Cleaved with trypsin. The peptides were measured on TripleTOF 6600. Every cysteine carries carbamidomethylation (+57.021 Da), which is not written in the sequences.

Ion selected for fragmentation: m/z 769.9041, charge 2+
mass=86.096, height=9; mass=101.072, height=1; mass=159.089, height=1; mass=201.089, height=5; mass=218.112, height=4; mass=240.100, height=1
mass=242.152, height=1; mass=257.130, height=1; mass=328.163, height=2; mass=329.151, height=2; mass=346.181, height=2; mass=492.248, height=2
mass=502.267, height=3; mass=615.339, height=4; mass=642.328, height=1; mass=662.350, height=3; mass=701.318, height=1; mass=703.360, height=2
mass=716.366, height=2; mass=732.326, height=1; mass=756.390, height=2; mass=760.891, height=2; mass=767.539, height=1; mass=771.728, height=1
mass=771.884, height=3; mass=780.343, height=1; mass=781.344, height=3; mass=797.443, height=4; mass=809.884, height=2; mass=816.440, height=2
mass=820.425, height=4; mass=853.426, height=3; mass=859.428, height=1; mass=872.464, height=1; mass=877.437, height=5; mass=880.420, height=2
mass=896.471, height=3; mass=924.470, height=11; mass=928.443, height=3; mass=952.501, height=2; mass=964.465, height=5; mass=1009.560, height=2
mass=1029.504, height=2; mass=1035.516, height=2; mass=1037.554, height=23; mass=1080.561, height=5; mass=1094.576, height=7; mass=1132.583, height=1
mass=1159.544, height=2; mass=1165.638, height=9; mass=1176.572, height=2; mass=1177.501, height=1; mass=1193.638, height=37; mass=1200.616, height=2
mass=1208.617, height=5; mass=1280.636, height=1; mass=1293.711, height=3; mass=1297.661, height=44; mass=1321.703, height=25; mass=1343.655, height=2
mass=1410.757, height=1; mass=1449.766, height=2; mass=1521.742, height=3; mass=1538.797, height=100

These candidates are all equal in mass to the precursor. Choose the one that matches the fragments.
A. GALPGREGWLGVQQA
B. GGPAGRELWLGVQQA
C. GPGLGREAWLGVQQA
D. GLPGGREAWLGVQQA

GALPGREGWLGVQQA, labeled A. Matched b and y ion counts: 13 for A, 9 for B, 10 for C and 10 for D.

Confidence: 99%
Peak assignments:
m/z 218.112: y2
m/z 502.267: y5
m/z 615.339: y6
m/z 1200.616: y11
m/z 1297.661: y12
m/z 1410.757: y13
m/z 242.152: b3
m/z 924.470: b9
m/z 1037.554: b10
m/z 1094.576: b11
m/z 1193.638: b12
m/z 1321.703: b13
m/z 1449.766: b14
m/z 201.089: y2-NH3
m/z 328.163: y3-H2O
m/z 329.151: y3-NH3
m/z 1280.636: y12-NH3
m/z 716.366: b14-H2O++
m/z 101.072: a2
m/z 896.471: a9
m/z 1009.560: a10
m/z 1293.711: a13
m/z 760.891: p-H2O++
m/z 86.096: imm L/I
m/z 159.089: imm W